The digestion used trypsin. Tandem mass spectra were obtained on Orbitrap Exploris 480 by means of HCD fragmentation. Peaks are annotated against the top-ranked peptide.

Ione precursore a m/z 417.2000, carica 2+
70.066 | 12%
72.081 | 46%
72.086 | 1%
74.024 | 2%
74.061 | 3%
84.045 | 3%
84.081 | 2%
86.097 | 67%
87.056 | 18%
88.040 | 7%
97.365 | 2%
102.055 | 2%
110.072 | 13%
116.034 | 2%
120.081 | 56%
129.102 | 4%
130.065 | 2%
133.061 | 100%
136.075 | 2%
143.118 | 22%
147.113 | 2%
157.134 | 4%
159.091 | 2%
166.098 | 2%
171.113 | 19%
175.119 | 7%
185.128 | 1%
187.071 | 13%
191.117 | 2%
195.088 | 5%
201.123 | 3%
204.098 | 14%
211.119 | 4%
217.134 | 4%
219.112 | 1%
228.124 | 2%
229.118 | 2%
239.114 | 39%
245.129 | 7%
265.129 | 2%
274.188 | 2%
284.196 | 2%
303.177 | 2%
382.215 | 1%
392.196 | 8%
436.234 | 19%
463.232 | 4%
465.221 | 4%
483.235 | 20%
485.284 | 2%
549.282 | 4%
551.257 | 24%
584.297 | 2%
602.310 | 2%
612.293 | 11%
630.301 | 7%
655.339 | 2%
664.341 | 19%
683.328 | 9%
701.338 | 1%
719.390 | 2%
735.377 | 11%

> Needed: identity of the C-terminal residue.
Asparagine (N)

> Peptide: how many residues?
7 amino acid residues.

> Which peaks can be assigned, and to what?
133.061 = y(1) +N; 204.098 = y(2) +A; 239.114 = b(2) +HT; 483.235 = b(4) +PF; 630.301 = b(5) +F; 701.338 = b(6) +A; 116.034 = y(1)-NH3; 187.071 = y(2)-NH3; 465.221 = b(4)-H2O; 612.293 = b(5)-H2O; 683.328 = b(6)-H2O; 211.119 = a(2); 602.310 = a(5); 191.117 = internal-FA-CO; 217.134 = internal-PF-CO; 219.112 = internal-FA; 245.129 = internal-PF; 392.196 = internal-PFF; 463.232 = internal-PFFA; 70.066 = P immonium; 74.061 = T immonium; 87.056 = N immonium; 110.072 = H immonium; 120.081 = F immonium

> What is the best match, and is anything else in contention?
HTPFFAN
Match probability: 0.90
Lower-ranked matches: none